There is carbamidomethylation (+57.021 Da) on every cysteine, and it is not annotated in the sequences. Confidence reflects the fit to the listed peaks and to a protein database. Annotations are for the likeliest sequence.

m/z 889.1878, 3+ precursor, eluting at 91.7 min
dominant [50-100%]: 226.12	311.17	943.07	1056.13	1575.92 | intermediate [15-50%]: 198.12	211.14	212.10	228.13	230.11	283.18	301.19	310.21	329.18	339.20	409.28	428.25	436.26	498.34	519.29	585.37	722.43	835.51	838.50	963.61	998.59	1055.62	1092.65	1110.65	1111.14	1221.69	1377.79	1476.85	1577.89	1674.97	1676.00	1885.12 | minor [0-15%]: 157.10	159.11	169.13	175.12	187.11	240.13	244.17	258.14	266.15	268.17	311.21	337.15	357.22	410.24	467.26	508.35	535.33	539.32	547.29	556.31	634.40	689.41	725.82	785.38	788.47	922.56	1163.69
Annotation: y_1+ +R = 175.12, y_4+ +PII = 498.34, y_5+ +S = 585.37, y_6+ +H = 722.43, y_7+ +I = 835.51, y_8+ +K = 963.61, y_9+ +E = 1092.65, y_10+ +E = 1221.69, y_11+ +K[Formyl] = 1377.79, y_11++ = 689.41, y_12+ +V = 1476.85, y_13+ +V = 1575.92, y_13++ = 788.47, y_14+ +V = 1674.97, y_16+ +PL = 1885.12, y_16++ = 943.07, y_18++ +PQ = 1055.62, b_3+ +AAS = 230.11, b_4+ +V = 329.18, b_5+ +V = 428.25, b_6+ +Q = 556.31, y_17-NH3++ = 998.59, y_19-H2O++ = 1110.65, y_19-NH3++ = 1111.14, b_3-H2O+ = 212.10, b_4-H2O+ = 311.17, b_5-H2O+ = 410.24, a_4+ = 301.19, internal SV-CO = 159.11, internal SV = 187.11, internal QP-CO = 198.12, internal PL = 211.14, internal QP = 226.12, internal VQ = 228.13, internal EK-H2O = 240.13, internal EK = 258.14, internal PLV = 310.21, internal QPL = 339.20, internal ASVV = 357.22, internal PLVV = 409.28, internal PQPL = 436.26, internal PLVVV = 508.35, y_18++ isotope = 1056.13
Top candidate: AASVVQPQPLVVVK[Formyl]EEKIHSPIIR
ID confidence: good, 90%
Could also be: nothing close
Modifications: formylation on K14 | Chemical formula: C121H205N33O34 | Monoisotopic mass: 2664.5327 Da | Protein: Bromodomain-containing protein 4 (BRD4, O60885) | Residues: 1098-1121 | Protein's organism: Homo sapiens | Order taken from the database: A1-S3, P7-Q8, P9-L10, P21-I23

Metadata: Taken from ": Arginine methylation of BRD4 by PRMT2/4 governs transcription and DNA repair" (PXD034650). Species of origin: Homo sapiens. Proteolysis was carried out with trypsin. Instrument used: Orbitrap Fusion Lumos. Fragmentation used: HCD.